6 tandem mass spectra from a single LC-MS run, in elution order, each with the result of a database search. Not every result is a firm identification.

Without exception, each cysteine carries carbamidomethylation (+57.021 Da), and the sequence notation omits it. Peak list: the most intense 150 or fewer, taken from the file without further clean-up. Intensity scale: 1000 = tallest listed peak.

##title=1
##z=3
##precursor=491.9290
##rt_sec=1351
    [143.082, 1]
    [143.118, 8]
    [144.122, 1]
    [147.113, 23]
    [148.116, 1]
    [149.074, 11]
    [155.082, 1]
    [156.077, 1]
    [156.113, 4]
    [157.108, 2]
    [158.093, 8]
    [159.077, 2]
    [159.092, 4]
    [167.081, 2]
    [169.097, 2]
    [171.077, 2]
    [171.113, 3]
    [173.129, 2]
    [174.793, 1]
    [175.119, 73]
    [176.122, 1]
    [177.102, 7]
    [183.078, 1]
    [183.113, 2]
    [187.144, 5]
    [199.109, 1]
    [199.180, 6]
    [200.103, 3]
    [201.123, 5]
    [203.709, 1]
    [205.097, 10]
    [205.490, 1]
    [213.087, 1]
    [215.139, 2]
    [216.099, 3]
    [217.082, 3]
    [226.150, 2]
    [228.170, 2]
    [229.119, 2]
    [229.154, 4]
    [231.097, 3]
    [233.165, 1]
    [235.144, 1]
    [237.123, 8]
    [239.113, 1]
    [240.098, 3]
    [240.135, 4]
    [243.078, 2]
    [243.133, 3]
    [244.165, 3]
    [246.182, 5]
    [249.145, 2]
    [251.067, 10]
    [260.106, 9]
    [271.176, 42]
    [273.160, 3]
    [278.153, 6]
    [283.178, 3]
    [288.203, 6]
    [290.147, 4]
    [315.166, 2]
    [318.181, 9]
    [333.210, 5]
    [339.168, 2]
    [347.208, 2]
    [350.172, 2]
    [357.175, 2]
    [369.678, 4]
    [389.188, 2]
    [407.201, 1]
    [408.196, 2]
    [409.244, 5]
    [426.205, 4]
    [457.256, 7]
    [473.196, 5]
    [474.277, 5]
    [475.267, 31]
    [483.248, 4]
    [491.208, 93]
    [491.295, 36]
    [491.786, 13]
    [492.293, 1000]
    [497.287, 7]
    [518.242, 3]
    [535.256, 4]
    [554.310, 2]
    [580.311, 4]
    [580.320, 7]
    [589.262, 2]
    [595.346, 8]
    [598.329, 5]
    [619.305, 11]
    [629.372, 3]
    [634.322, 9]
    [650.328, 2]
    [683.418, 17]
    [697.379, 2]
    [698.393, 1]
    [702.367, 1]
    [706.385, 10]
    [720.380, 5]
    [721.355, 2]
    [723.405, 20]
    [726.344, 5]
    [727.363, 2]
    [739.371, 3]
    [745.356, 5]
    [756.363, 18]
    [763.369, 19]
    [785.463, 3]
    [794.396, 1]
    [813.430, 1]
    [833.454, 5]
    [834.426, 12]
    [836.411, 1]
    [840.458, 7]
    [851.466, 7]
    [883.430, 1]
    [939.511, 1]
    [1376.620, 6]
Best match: RKPDTIEVQQ(deam)MK (60%); alternatively RKPDTIEVQ(deam)QMK (35%)
Identified fragments (first sequence): 147.113 is y1, 278.153 is y2, 407.201 is y3, 535.256 is y4, 634.322 is y5, 763.369 is y6, 497.287 is b4, 249.145 is b4²⁺, 598.329 is b5, 840.458 is b7, 389.188 is y3-H2O, 745.356 is y6-H2O, 650.328 is y11-H2O²⁺, 580.320 is b5-H2O, 347.208 is b6-H2O²⁺, 148.116 is y1 M+1

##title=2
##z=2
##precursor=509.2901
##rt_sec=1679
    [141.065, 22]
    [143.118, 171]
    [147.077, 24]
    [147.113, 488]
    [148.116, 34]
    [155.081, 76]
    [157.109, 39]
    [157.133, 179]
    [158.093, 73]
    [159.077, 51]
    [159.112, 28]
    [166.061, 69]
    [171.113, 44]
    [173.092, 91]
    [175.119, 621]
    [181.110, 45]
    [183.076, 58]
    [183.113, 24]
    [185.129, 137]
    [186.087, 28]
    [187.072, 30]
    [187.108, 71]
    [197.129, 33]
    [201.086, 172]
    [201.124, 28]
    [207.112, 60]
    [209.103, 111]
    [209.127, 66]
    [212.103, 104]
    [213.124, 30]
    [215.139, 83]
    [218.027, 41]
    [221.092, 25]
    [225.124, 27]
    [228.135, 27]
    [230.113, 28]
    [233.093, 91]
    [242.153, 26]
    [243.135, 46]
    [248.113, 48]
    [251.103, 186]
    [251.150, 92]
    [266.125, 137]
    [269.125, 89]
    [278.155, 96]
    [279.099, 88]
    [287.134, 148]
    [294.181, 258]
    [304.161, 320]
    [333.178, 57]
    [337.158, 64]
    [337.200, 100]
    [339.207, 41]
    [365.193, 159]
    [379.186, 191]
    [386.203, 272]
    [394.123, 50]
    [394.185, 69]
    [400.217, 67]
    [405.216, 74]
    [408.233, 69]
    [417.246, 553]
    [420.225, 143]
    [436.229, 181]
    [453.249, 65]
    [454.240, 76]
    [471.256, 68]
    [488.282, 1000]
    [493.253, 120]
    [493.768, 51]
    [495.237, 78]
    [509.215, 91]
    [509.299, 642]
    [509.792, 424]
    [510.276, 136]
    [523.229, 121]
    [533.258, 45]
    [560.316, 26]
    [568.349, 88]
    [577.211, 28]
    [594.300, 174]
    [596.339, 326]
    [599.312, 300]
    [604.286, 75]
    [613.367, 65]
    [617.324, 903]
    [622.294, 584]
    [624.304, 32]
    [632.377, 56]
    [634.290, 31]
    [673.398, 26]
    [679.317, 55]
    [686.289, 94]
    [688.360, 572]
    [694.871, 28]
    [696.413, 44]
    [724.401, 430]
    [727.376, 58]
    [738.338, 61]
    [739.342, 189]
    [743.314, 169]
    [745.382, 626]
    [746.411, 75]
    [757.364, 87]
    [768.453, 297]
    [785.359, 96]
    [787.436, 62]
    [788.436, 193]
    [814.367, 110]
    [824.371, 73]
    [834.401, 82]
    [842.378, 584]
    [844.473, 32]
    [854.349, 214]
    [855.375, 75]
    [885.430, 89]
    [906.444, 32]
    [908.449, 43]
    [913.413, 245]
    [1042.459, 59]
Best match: K(me)ENPLQFK (40%); alternatively none of these (60%)
Identified fragments: 147.113 is y1, 294.181 is y2, 632.377 is y5, 386.203 is b3, 596.339 is b5, 724.401 is b6, 405.216 is y3-NH3, 568.349 is a5, 148.116 is y1 M+1

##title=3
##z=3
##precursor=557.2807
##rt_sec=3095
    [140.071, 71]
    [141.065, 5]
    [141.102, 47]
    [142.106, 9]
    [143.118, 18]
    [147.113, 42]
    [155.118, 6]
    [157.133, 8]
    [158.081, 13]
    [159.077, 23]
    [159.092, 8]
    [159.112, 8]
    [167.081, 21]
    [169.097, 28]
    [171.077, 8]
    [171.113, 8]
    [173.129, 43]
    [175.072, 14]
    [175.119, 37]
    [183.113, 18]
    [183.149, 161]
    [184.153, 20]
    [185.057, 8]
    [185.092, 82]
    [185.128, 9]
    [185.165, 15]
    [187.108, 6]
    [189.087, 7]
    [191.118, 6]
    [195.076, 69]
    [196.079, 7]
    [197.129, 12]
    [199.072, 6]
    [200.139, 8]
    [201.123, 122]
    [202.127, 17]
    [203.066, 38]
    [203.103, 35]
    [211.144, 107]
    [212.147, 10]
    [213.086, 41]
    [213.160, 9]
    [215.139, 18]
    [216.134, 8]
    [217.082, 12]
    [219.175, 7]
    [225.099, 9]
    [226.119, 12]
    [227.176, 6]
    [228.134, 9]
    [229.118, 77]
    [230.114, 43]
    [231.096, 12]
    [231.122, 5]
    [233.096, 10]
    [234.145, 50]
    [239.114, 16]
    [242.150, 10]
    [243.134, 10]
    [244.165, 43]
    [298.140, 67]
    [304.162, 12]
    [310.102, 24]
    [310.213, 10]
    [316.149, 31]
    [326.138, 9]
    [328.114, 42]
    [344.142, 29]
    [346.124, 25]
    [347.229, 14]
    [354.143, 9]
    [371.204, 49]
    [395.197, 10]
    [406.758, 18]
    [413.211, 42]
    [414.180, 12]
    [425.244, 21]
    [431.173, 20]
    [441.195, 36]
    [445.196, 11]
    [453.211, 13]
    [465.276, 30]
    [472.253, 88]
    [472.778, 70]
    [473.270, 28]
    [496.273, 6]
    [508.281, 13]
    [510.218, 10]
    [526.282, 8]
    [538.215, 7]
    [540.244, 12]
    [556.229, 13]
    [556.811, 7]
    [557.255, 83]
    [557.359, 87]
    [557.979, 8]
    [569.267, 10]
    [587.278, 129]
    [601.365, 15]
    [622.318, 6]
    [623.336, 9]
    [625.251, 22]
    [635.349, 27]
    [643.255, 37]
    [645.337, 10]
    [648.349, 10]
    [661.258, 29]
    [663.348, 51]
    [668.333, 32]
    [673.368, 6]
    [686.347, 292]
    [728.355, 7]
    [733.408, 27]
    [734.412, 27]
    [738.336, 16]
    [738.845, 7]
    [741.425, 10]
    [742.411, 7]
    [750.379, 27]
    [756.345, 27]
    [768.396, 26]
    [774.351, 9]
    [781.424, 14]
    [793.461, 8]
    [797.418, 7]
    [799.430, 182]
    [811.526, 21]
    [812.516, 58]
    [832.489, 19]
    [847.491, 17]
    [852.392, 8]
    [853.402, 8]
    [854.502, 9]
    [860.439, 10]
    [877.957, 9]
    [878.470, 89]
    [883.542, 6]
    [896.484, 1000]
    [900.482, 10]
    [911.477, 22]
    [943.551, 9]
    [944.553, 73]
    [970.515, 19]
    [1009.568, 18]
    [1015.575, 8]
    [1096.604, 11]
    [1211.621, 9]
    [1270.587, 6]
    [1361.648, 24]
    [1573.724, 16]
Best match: ETN(deam)LDSLPLVDTHSK (98%)
Identified fragments: 147.113 is y1, 234.145 is y2, 371.204 is y3, 472.253 is y4, 587.278 is y5, 686.347 is y6, 799.430 is y7, 896.484 is y8, 1009.568 is y9, 1096.604 is y10, 1211.621 is y11, 231.096 is b2, 346.124 is b3, 774.351 is b7, 216.134 is y2-H2O, 569.267 is y5-H2O, 668.333 is y6-H2O, 781.424 is y7-H2O, 878.470 is y8-H2O, 213.086 is b2-H2O, 328.114 is b3-H2O, 441.195 is b4-H2O, 643.255 is b6-H2O, 756.345 is b7-H2O, 853.402 is b8-H2O, 203.103 is a2, 173.129 is int(SL-CO), 175.072 is int(DS-CO), 183.113 is int(SL-H2O), 183.149 is int(LP-CO), 185.057 is int(DS-H2O), 185.165 is int(LV-CO), 189.087 is int(TN(deam)-CO), 199.072 is int(TN(deam)-H2O), 201.123 is int(SL), 203.066 is int(DS), 211.144 is int(LP), 213.160 is int(LV), 217.082 is int(TN(deam)), 225.099 is int(HS), 229.118 is int(N(deam)L), 239.114 is int(TH), 298.140 is int(LDS-H2O), 310.213 is int(PLV), 316.149 is int(LDS), 354.143 is int(DTH), 445.196 is int(TN(deam)LD), 453.211 is int(VDTH), 663.348 is int(PLVDTH), 184.153 is int(LP-CO) M+1, 202.127 is int(SL) M+1, 212.147 is int(LP) M+1

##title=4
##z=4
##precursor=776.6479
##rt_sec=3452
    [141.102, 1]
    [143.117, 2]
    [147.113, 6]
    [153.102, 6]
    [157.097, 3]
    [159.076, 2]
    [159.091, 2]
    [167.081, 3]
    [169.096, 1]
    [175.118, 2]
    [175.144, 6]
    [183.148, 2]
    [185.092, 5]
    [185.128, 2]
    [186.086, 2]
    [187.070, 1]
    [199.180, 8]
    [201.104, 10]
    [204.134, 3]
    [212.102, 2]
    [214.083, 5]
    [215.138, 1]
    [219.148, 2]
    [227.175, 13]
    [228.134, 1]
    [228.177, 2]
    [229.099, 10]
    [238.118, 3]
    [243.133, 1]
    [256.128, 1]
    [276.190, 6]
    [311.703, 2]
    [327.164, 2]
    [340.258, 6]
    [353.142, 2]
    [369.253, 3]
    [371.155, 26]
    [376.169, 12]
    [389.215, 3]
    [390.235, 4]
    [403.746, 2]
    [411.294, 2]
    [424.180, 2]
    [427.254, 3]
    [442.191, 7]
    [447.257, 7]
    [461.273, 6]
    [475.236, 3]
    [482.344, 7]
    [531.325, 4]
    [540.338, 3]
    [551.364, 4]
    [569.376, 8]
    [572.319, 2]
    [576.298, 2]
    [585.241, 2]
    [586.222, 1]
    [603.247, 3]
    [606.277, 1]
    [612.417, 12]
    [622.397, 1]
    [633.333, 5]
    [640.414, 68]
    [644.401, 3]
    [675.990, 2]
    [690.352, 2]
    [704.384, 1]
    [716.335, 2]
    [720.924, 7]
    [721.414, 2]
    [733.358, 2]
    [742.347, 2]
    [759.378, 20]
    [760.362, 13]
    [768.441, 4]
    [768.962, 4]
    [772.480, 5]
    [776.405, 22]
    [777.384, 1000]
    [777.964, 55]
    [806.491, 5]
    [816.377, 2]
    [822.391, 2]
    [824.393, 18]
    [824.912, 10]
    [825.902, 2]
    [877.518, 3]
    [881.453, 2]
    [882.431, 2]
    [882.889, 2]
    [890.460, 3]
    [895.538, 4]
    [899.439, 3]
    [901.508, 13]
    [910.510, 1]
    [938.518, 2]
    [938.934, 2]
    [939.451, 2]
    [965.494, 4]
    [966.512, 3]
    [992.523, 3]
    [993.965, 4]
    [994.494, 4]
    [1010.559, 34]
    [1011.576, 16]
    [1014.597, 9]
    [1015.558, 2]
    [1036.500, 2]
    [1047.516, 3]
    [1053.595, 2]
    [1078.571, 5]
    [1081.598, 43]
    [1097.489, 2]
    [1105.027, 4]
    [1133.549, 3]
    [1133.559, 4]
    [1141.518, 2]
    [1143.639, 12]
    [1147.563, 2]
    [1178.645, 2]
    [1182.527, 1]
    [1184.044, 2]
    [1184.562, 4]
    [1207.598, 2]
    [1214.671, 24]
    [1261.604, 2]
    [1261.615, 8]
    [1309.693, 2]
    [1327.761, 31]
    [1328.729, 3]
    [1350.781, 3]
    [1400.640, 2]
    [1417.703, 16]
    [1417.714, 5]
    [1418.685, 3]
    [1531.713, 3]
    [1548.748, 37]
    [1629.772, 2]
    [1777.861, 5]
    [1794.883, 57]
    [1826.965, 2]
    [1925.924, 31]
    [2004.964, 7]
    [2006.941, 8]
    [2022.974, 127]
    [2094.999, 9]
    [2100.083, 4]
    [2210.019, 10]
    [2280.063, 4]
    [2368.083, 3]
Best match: RVIISAPSADAPMFVMGVNHEK(me)YDNSLK (70%); alternatively RVIISAPSADAPMFVMGVNHE(me)KYDNSLK (10%); alternatively RVIISAPSADAPMFVMGVNHEKYD(me)NSLK (5%)
Identified fragments (first sequence): 147.113 is y1, 461.273 is y4, 576.298 is y5, 1147.563 is y9, 1261.615 is y10, 1417.703 is y12, 1548.748 is y13, 1794.883 is y15, 1925.924 is y16, 2022.974 is y17, 1105.027 is y19²⁺, 2280.063 is y20, 482.344 is b4, 569.376 is b5, 640.414 is b6, 895.538 is b9, 1010.559 is b10, 1081.598 is b11, 1178.645 is b12, 1309.693 is b13, 1531.713 is y13-NH3, 1777.861 is y15-NH3, 2004.964 is y17-H2O, 551.364 is b5-H2O, 622.397 is b6-H2O, 311.703 is b6-H2O²⁺, 806.491 is b8-H2O, 403.746 is b8-H2O²⁺, 877.518 is b9-H2O, 612.417 is a6, 141.102 is int(AP-CO), 157.097 is int(GV), 159.076 is int(SA), 167.081 is int(PS-H2O), 169.096 is int(AP), 185.092 is int(PS), 187.070 is int(AD), 199.180 is int(II-CO), 201.104 is int(PM-CO), 227.175 is int(II), 229.099 is int(PM), 238.118 is int(SAP-H2O), 256.128 is int(SAP), 327.164 is int(APSA), 371.155 is int(PSAD), 376.169 is int(PMF), 442.191 is int(PSADA), 475.236 is int(PMFV), 606.277 is int(PMFVM), 228.177 is int(II) M+1

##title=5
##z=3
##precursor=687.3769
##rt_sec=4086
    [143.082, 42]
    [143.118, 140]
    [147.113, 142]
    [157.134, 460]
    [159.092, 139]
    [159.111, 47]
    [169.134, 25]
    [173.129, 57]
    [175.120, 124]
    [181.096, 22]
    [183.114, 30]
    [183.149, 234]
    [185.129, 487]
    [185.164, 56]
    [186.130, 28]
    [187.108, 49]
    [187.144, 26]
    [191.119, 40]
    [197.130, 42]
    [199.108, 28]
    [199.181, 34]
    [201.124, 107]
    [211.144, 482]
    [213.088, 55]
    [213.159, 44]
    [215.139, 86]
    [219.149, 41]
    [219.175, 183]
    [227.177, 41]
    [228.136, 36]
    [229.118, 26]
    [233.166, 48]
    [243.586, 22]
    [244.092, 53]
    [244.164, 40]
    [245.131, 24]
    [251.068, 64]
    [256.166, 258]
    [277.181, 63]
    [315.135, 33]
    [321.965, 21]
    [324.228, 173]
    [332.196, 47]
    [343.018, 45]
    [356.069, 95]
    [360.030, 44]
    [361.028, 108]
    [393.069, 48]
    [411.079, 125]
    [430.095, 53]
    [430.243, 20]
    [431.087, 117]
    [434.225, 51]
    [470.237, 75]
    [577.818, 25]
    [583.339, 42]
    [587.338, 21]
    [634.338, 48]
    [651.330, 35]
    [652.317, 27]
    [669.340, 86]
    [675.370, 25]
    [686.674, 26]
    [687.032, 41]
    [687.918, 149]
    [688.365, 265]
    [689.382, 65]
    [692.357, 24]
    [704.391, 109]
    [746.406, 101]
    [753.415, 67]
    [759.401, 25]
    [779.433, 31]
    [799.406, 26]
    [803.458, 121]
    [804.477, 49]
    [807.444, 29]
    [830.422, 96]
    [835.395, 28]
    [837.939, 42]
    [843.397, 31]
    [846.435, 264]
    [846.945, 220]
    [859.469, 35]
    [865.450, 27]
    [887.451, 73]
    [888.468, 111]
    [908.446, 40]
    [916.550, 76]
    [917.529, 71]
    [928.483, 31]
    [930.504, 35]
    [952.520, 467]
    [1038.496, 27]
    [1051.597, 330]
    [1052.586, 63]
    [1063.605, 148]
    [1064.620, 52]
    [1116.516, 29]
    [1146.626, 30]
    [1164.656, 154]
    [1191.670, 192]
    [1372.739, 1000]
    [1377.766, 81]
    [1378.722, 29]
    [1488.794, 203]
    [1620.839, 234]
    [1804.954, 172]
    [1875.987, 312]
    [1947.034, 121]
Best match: LAALADQWQFLVQK(me)SAEK (85%); alternatively none of these (15%)
Identified fragments: 147.113 is y1, 434.225 is y4, 704.391 is y6, 803.458 is y7, 916.550 is y8, 1063.605 is y9, 1191.670 is y10, 1377.766 is y11, 689.382 is y11²⁺, 753.415 is y12²⁺, 1620.839 is y13, 846.435 is y14²⁺, 1804.954 is y15, 1875.987 is y16, 1947.034 is y17, 185.129 is b2, 256.166 is b3, 587.338 is y10-H2O²⁺, 1488.794 is y12-NH3, 837.939 is y14-NH3²⁺, 157.134 is a2, 159.092 is imm W, 186.130 is b2 M+1

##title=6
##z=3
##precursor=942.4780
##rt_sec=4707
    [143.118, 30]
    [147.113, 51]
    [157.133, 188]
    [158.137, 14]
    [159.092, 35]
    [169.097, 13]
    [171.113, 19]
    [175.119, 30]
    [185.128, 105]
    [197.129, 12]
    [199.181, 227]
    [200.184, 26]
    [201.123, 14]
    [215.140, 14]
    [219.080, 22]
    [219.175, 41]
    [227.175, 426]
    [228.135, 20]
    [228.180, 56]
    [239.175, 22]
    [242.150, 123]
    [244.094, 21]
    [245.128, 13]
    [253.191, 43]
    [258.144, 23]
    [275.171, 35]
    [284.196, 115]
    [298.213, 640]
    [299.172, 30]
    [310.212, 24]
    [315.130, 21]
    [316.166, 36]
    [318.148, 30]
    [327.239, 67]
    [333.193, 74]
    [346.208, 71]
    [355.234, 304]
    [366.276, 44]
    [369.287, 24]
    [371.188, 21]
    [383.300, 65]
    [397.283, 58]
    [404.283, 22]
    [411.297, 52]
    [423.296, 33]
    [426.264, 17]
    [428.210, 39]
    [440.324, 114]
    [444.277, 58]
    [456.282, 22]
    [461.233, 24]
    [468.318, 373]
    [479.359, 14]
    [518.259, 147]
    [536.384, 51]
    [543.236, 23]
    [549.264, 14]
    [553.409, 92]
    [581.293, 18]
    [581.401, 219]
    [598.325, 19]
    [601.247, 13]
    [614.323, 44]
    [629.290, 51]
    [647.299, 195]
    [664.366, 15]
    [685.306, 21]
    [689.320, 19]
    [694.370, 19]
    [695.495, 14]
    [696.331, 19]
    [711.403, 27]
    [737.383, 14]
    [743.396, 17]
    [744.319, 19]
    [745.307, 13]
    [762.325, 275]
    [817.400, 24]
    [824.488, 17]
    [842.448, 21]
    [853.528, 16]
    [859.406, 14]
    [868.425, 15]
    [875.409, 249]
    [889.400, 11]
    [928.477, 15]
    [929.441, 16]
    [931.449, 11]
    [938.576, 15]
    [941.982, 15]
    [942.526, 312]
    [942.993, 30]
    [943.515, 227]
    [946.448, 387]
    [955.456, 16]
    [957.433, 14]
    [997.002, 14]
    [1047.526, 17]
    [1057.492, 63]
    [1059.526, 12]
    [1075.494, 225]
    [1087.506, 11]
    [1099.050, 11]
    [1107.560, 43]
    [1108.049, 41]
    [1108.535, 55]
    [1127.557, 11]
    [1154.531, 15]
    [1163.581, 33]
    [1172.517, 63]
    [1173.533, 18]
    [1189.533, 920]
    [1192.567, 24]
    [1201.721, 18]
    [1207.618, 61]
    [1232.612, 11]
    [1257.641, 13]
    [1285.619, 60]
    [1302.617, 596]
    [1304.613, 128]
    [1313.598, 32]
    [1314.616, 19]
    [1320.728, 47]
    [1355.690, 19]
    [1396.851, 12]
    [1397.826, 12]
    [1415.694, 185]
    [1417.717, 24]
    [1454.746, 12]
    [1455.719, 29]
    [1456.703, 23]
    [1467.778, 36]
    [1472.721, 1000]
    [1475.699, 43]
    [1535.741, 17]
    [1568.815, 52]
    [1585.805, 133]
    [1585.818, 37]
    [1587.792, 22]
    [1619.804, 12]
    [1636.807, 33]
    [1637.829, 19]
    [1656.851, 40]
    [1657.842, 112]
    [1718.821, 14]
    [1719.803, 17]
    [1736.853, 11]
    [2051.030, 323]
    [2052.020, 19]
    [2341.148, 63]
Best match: ALEGLQYPFAVTSYGK(me)NLYFTDWK (35%); alternatively none of these (65%)
Identified fragments: 147.113 is y1, 333.193 is y2, 549.264 is y4, 696.331 is y5, 859.406 is y6, 1535.741 is y12, 1636.807 is y13, 868.425 is y14²⁺, 2051.030 is y17, 1107.560 is y18²⁺, 185.128 is b2, 371.188 is b4, 316.166 is y2-NH3, 955.456 is y7-NH3, 1619.804 is y13-NH3, 1718.821 is y14-NH3, 1099.050 is y18-NH3²⁺, 157.133 is a2, 159.092 is imm W, 158.137 is a2 M+1, 2052.020 is y17 M+1

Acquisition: organism=Homo sapiens. FFPE kidney sections; glomeruli laser-microdissected, heat-extracted in Tris/zwittergent, reduced (TCEP), alkylated, trypsin/LysC digested; nanoLC C18 80-min gradient, DDA on Orbitrap Exploris 480 or Q Exactive HF. Sample conditions: material: laser-microdissected glomeruli (FFPE kidney biopsy); clinical group: C3 glomerulonephritis. Digestion: trypsin.